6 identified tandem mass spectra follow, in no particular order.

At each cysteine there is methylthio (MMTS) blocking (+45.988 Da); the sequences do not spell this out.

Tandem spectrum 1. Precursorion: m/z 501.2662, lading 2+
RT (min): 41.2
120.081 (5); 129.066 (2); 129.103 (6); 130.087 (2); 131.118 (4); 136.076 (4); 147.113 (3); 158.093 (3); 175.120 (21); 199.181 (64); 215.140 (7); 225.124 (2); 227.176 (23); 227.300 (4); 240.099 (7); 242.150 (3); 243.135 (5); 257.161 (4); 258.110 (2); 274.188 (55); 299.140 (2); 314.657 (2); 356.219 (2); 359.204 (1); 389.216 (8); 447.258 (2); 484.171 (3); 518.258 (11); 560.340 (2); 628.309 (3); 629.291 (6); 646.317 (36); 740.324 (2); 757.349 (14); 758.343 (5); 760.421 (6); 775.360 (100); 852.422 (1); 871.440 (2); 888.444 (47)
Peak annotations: 775.360 = y6+, 199.181 = a2+, 274.188 = y2+, 888.444 = y7+, 646.317 = y5+, 227.176 = b2+, 175.120 = y1+, 757.349 = y6-H2O+, 518.258 = y4+, 389.216 = y3+, 215.140 = int. LE-CO, 240.099 = int. EQ-H2O, 629.291 = y5-NH3+, 243.135 = int. LE, 257.161 = y2-NH3+, 628.309 = y5-H2O+, 158.093 = y1-NH3+, 258.110 = int. EQ, 314.657 = y5-H2O++, 356.219 = b3+, 225.124 = int. LE-H2O
Best hit: ILEQEDVR
Confidence in the match: firm, 99%
Modified residues: none
Mass error: -1.1 ppm
Explained intensity: 88%

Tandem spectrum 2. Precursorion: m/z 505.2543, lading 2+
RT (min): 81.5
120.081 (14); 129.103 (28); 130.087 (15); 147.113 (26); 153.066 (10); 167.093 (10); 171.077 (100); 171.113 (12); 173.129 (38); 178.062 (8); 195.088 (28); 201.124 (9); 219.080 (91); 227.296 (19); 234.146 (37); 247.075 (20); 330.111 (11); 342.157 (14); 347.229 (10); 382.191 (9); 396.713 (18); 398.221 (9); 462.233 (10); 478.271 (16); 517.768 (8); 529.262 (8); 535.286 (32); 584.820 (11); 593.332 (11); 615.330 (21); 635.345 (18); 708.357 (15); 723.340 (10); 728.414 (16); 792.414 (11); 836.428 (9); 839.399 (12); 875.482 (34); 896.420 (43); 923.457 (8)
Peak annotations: 896.420 = y8+, 129.103 = y1-H2O+, 147.113 = y1+, 130.087 = y1-NH3+, 708.357 = y6+, 120.081 = Imm-F, 839.399 = y7+, 171.113 = b2+, 593.332 = y5+
Best hit: LGMDFDALK
Confidence in the match: firm, 99%
Modified residues: none
Mass error: -1.0 ppm
Explained intensity: 21%

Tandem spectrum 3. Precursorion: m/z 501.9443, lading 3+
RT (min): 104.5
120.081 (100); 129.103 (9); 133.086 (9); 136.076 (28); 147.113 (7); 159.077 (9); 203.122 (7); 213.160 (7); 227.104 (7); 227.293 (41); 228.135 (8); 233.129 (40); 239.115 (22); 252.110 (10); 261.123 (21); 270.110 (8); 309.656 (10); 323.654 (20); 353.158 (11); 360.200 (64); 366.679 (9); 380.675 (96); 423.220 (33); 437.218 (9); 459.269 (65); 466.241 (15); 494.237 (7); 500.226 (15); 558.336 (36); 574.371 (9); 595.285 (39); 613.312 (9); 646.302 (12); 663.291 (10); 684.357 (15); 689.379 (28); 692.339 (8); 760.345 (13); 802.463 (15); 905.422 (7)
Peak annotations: 459.269 = y5+, 360.200 = y4+, 558.336 = y6+, 689.379 = y7+, 802.463 = y8+, 684.357 = b7-H2O+, 159.077 = b2+, 228.135 = int. VGA, 270.110 = b3-H2O+
Best hit: ASELTTVLMVVGAGR
Confidence in the match: good, 90%
Modified residues: none
Mass error: -1.1 ppm
Explained intensity: 28%

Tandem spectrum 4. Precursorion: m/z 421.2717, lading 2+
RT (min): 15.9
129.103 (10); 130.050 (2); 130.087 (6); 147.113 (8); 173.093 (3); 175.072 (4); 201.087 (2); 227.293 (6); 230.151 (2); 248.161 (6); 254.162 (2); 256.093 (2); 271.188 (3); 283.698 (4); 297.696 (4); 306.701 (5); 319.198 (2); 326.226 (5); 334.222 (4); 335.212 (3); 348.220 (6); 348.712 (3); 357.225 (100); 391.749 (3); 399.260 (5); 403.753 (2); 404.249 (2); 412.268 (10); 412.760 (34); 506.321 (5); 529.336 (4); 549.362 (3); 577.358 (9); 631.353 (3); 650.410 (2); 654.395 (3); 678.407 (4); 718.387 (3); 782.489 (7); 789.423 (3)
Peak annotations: 412.760 = precursor-NH3++, 129.103 = y1-H2O+, 412.268 = precursor-H2O++, 577.358 = b5-NH3+, 147.113 = y1+, 130.087 = y1-NH3+, 348.220 = b6++, 248.161 = y2+, 506.321 = b4-NH3+, 529.336 = y5+, 297.696 = b5++, 678.407 = b6-NH3+, 230.151 = y2-H2O+, 319.198 = y3+
Best hit: RRPLATK
Confidence in the match: firm, 98%
Modified residues: none
Mass error: -0.6 ppm
Explained intensity: 37%

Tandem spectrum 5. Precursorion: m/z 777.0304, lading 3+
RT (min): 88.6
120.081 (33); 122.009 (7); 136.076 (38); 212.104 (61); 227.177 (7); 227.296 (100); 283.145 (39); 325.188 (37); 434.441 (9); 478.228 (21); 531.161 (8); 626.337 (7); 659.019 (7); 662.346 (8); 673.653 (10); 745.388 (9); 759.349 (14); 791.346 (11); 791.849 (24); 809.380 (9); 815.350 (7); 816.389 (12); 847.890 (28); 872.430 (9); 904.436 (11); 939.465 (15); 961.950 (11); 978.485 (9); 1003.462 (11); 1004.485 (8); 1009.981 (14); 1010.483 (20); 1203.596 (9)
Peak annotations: 283.145 = a2+, 136.076 = Imm-Y, 325.188 = int. PNL, 120.081 = Imm-F, 847.890 = y15++, 478.228 = y4+, 1010.483 = y18++ iso1, 939.465 = y9-CH4SO+, 1009.981 = y18++, 759.349 = y14-CH4SO++, 791.346 = y14++, 1003.462 = y9+, 904.436 = y16++, 673.653 = y18+++, 872.430 = y16-CH4SO++, 809.380 = y7+, 745.388 = y7-CH4SO+, 1203.596 = y11+, 662.346 = y6+
Best hit: YFPNLICTQSLGHM[+15.9949]AISSER
Confidence in the match: good, 90%
Modified residues: oxidation on M14
Mass error: -0.3 ppm
Explained intensity: 56%

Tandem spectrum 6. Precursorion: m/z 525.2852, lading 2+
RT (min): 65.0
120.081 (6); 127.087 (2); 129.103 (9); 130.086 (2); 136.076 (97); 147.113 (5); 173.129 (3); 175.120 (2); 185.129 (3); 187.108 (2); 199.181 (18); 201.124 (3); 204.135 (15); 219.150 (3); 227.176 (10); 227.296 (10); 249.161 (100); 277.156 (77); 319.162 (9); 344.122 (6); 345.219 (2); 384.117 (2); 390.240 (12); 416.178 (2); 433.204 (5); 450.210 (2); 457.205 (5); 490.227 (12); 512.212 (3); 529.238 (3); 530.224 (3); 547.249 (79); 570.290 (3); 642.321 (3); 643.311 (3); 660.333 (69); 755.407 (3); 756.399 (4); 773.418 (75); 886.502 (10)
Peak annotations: 249.161 = a2+, 136.076 = Imm-Y, 547.249 = y6+, 277.156 = b2+, 773.418 = y8+, 660.333 = y7+, 199.181 = int. LL-CO, 204.135 = y2+, 390.240 = b3+, 490.227 = y5+, 227.176 = int. LL, 886.502 = y9+, 319.162 = y3+, 129.103 = y1-H2O+, 344.122 = int. GGND, 147.113 = y1+, 433.204 = y4+, 755.407 = y8-H2O+, 530.224 = y6-NH3+, 642.321 = y7-H2O+, 643.311 = y7-NH3+, 529.238 = y6-H2O+, 416.178 = y4-NH3+, 130.086 = y1-NH3+, 187.108 = y2-NH3+
Best hit: YLLLGGNDGK
Confidence in the match: firm, 99%
Modified residues: none
Mass error: +0.5 ppm
Explained intensity: 92%

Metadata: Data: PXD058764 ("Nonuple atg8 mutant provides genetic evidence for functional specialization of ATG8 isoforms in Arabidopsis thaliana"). The specimen is from Arabidopsis thaliana. Conditions of this sample: strain: Col-0; material: seedlings, 7-day-old; extract: streptavidin pull-down of biotinylated proteins, on-bead trypsin digest. Protease for the digest: trypsin. Fragmentation by HCD; spectra measured on Orbitrap Exploris 480.